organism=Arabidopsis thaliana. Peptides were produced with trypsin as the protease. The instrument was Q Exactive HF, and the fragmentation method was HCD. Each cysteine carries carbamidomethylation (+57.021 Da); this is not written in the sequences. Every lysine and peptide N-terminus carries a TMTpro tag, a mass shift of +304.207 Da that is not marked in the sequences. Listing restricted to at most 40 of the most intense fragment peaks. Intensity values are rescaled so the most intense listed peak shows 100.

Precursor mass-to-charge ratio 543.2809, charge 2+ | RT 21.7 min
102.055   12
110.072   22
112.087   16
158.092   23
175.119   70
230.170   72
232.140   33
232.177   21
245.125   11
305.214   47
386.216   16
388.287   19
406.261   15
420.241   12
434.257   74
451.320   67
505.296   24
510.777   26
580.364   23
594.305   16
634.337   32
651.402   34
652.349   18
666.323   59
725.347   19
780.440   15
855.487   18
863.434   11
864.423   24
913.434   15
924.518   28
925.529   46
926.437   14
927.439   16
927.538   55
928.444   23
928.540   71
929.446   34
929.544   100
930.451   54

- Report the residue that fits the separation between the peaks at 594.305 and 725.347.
  The residue matching the gap of 131.042 is methionine (M), residue mass 131.040.

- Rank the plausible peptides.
  DSSMVSR
Certainty: confident

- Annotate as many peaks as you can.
  175.119 → y1+
666.323 → y6+
305.214 → whole tag
158.092 → y1-NH3+
725.347 → b4+
594.305 → b3+
112.087 → immonium R-NH3
420.241 → b1+
245.125 → y2-NH3+

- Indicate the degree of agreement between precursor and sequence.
  A theoretical m/z of 543.2827 puts the error at -3.2 ppm.

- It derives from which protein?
  (thale cress) hypothetical protein (AT9943_LOCUS5496, A0A7G2E7B3), residues 883 to 889; the same sequence is also encoded elsewhere (other genes: 3).

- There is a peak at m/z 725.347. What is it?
  The m/z 725.347 peak is b4+, meaning the first 4 residues (DSSM), charge 1+.

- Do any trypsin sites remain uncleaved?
  Zero.